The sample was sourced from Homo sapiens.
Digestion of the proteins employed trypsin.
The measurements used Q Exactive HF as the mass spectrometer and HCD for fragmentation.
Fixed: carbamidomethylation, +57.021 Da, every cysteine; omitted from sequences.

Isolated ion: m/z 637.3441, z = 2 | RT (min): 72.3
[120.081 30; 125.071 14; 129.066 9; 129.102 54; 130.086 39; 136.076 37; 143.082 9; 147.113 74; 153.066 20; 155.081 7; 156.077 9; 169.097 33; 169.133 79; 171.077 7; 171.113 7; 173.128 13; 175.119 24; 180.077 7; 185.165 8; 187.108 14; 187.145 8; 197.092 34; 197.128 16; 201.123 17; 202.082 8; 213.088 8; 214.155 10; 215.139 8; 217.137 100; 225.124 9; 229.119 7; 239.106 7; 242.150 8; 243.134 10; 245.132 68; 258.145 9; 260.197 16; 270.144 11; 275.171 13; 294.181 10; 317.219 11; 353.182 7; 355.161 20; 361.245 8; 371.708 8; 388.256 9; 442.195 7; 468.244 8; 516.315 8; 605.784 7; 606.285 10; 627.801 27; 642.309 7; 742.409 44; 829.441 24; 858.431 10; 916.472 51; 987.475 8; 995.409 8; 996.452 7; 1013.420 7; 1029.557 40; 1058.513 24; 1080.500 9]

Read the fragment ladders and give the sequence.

The precursor sits at m/z 637.3441 with charge 2+, so the neutral mass is 1272.674 Da.

y ladder (C-terminus first), start = water + proton (19.018):
y1 147.113: +128.095 = K
y2 275.171: +128.058 = Q
y3 388.256: +113.085 = L/I
y4 516.315: +128.059 = Q
y6 742.409: +226.094 = a gap that may be E + P (this step gives no order)
y7 829.441: +87.032 = S
y8 916.472: +87.031 = S
y9 1029.557: +113.085 = L/I
Interval from the last y ion to the full peptide (MH+): 244.12 = a gap that may be F + P, or L/I + M (this step gives no order)

Combined: (244.12 Da)LSS(226.094 Da)QLQK. These steps give only the mass of each gap. Leu and Ile weigh the same, so both are written L.

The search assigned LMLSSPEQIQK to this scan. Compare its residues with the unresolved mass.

- LM: calculated 244.125, observed 244.12
- PE: calculated 226.095, observed 226.094
The whole peptide comes to 1272.675 Da, against 1272.674 measured.

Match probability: 0.99
Assigned peaks: y1-H2O+ = 129.102, y1-NH3+ = 130.086, y1+ = 147.113, a2+ = 217.137, b2+ = 245.132, y2-NH3+ = 258.145, y2+ = 275.171, internal PEQ = 355.161, y6++ = 371.708, y3+ = 388.256, internal SPEQ = 442.195, internal PEQI = 468.244, y4+ = 516.315, y6+ = 742.409, y7+ = 829.441, y8+ = 916.472, y9+ = 1029.557